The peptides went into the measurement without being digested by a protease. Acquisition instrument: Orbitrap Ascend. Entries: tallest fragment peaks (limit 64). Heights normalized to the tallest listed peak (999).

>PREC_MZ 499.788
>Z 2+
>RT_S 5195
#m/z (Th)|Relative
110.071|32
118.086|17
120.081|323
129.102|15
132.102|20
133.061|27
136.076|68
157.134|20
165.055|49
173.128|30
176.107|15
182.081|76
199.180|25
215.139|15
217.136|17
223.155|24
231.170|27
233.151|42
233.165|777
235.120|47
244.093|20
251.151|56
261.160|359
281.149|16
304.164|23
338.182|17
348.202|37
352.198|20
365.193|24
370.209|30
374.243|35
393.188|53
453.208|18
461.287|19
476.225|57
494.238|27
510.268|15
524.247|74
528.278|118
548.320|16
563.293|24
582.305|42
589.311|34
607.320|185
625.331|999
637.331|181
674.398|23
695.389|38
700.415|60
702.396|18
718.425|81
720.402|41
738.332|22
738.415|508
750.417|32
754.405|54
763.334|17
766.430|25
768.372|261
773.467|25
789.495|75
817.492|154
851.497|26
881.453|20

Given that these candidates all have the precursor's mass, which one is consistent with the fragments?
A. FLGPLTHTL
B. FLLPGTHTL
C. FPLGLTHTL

B.

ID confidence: very high
Ion assignments: 110.071 = imm. H; 120.081 = imm. F; 132.102 = y1; 215.139 = y2-H2O; 233.151 = y2; 233.165 = a2; 261.160 = b2; 304.164 = y6-H2O++; 352.198 = y3-H2O; 370.209 = y3; 374.243 = b3; 393.188 = internal PGTH; 494.238 = internal PGTHT; 510.268 = y5-H2O; 528.278 = y5; 607.320 = y6-H2O; 625.331 = y6; 720.402 = y7-H2O; 738.415 = y7; 766.430 = b7; 851.497 = y8
Probable second peptide in the scan: SLHDAIMIV, charge 2, m/z 499.77; its peaks: 118.086 = y1; 231.170 = y2; 338.182 = b3; 453.208 = b4; 524.247 = b5; 637.331 = b6; 768.372 = b7; 881.453 = b8